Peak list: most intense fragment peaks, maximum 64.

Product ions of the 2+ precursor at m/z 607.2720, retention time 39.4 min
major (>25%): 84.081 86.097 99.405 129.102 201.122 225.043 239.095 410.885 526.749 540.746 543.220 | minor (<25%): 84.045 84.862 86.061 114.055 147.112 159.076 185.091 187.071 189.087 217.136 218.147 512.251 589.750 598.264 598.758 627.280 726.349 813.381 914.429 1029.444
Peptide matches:
- (+42.01)-AADTSVDMYAK (99%)
Modifications: acetylation on the N-terminus; Molecular formula: C51H80N12O20S; Theoretical neutral mass: 1212.5333 Da
Fragment assignments:
  147.112 y1
  218.147 y2
  512.251 y4
  627.280 y5
  726.349 y6
  813.381 y7
  914.429 y8
  1029.444 y9
  114.055 b1
  185.091 b2
  129.102 y1-18
  201.122 y2-17
  86.061 a1
  598.264 prec-18(2+)
  598.758 prec-17(2+)
  84.081 immonium K-17

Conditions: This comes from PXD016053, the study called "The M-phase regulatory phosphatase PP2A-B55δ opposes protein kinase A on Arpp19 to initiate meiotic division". Material from Xenopus laevis was analysed. The study asks which phosphatase dephosphorylates Arpp19 at serine 109 to release Xenopus oocytes from prophase arrest in response to progesterone, and identifies PP2A-B55δ. Proteomic analysis by LC-MS/MS was used in support of this work. Cleaved with trypsin. Spectra were acquired on Q Exactive Plus.